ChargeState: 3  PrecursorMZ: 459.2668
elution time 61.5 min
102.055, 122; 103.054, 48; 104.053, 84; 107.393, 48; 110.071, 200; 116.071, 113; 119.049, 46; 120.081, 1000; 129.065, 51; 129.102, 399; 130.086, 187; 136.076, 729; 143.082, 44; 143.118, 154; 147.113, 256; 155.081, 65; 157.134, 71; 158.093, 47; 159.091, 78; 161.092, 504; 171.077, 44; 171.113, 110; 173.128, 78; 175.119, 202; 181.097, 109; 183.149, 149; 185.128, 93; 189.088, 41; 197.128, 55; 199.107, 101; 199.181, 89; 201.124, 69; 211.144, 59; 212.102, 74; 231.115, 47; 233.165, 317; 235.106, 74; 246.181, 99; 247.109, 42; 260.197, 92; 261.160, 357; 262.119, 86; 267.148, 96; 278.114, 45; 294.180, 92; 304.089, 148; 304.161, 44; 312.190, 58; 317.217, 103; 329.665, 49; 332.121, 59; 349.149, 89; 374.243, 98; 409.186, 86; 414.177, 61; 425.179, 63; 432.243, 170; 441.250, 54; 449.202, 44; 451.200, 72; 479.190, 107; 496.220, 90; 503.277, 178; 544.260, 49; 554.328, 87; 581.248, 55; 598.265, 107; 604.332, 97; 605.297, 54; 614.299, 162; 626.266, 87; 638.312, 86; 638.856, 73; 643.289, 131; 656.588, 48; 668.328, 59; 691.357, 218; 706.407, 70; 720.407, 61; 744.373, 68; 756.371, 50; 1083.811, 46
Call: LFIPTISTAN(deam)AVK
Confidence: very strong, 99%
Chemical formula: C64H106N14O19 | Calculated monoisotopic mass: 1374.7759 Da | Matched intensity: 37% | Backbone bonds with an ion: 9 of 12 | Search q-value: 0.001 | Residues the ladder does not order: L1-F2, P4-I6
Fragment annotation: immonium F 120.081, y1-H2O 129.102, y1-NH3 130.086, y1 147.113, a2 233.165, y2 246.181, b2 261.160, internal-IPT-H2O 294.180, internal-IPT 312.190, y3 317.217, b3 374.243, y4 432.243, y5 503.277, b5-H2O 554.328, y6 604.332, y7 691.357

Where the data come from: This sample is of Maribacter sp. MAR_2009_72 origin. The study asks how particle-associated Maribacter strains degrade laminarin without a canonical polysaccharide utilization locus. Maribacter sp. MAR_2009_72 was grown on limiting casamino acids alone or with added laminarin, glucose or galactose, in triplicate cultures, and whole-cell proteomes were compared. Sample conditions: strain: MAR_2009_72 (DSM 29384); material: cells; medium: HaHa_100V with 0.3 g/L casamino acids; treatment: galactose; dose: 2 g/L; time: harvest at OD600 0.25. The protease used was trypsin. Mass spectrometer Q Exactive HF, fragmentation HCD.